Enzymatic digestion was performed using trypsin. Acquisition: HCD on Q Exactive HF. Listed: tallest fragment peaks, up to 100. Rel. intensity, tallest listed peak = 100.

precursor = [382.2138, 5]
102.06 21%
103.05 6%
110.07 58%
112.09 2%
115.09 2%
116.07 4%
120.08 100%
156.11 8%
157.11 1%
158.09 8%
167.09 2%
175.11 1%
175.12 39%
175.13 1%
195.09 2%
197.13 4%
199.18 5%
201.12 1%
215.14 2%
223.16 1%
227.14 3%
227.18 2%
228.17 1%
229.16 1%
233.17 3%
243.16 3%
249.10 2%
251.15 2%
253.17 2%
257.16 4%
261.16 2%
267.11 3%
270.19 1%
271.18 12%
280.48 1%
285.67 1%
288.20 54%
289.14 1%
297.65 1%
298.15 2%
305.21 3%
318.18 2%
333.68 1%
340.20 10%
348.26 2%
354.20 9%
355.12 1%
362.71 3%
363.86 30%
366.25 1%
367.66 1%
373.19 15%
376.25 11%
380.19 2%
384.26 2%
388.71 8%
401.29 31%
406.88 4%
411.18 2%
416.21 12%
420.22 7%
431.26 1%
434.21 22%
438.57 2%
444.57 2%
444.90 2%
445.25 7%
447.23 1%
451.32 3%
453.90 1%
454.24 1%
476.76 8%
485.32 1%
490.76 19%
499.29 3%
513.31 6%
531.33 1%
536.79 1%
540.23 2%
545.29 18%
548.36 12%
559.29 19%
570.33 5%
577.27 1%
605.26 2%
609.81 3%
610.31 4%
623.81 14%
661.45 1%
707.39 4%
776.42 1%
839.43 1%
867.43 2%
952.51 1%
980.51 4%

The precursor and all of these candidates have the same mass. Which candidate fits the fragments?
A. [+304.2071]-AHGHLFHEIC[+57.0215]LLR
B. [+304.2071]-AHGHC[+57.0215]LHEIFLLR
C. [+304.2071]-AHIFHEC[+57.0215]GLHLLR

[+304.2071]-AHGHC[+57.0215]LHEIFLLR, labeled B. Matches among the b and y ions: 10 for A, 21 for B and 6 for C.

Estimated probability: 99%
Interpreted peaks: 102.06 = imm. E, 110.07 = imm. H, 112.09 = imm. R-NH3, 120.08 = imm. F, 157.11 = y1-H2O, 158.09 = y1-NH3, 167.09 = internal-HG-CO, 175.12 = y1, 195.09 = internal-HG, 199.18 = internal-LL-CO, 223.16 = internal-LH-CO, 227.18 = internal-LL, 233.17 = internal-IF-CO, 249.10 = internal-HE-H2O, 251.15 = internal-LH, 257.16 = b2++, 261.16 = internal-IF, 267.11 = internal-HE, 270.19 = y2-H2O, 271.18 = y2-NH3, 285.67 = b3++, 288.20 = y2, 305.21 = tag ion, 348.26 = a1, 354.20 = b4++, 355.12 = internal-GHC[+57.0215], 373.19 = b7+++, 376.25 = b1, 380.19 = internal-LHE, 384.26 = y3-NH3, 401.29 = y3, 411.18 = internal-HC[+57.0215]L, 416.21 = b8+++, 434.21 = b5++, 453.90 = b9+++, 454.24 = b9+++ isotope, 485.32 = a2, 490.76 = b6++, 513.31 = b2, 531.33 = y4-NH3, 540.23 = internal-C[+57.0215]LHE, 548.36 = y4, 559.29 = b7++, 570.33 = b3, 623.81 = b8++, 661.45 = y5, 707.39 = b4, 839.43 = a5, 867.43 = b5, 952.51 = a6, 980.51 = b6